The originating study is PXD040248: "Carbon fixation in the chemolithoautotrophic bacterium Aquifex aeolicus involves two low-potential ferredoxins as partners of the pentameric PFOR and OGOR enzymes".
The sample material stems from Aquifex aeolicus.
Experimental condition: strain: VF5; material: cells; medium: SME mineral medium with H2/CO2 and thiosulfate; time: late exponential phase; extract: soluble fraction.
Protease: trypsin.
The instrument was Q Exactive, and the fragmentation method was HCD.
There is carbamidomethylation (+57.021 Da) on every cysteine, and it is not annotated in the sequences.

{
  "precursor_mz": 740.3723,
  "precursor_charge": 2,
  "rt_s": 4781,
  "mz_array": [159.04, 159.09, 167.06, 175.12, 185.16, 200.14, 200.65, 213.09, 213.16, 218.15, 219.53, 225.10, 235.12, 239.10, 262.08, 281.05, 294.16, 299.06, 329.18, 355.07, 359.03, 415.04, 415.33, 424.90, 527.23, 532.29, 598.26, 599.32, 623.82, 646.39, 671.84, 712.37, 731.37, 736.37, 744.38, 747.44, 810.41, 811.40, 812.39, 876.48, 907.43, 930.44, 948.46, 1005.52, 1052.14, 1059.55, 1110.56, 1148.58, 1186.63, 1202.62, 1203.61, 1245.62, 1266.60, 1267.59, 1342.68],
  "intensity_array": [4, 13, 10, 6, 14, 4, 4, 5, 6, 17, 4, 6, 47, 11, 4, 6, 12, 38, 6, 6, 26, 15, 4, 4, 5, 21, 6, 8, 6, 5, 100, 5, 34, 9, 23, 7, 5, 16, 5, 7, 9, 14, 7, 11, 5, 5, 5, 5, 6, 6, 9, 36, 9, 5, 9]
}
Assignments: Imm-W = 159.09, y2-H2O = 200.14, int(PD) = 213.09, y2 = 218.15, b2 = 235.12, y3-NH3 = 329.18, int(PDWQ) = 527.23, y4 = 532.29, int(PDWQA) = 598.26, int(PPIQY) = 599.32, y11++ = 671.84, precursor-H2O++ = 731.37, b6 = 736.37, y6 = 744.38, y7 = 907.43, b8-H2O = 930.44, b8 = 948.46, y9 = 1148.58, y10 = 1245.62, y11 = 1342.68
Interpretation: HPPIQYPDWQAK
Probability: 0.99
Modified residues: none
Chemical formula: C70H98N18O18
Matched intensity: 56%
Cleavages seen: 7 of 11
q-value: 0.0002
From protein: Inositol-3-phosphate synthase (ENJ61_05275, A0A7C5L9K3)
Residues: 344-355
Organism: Aquifex aeolicus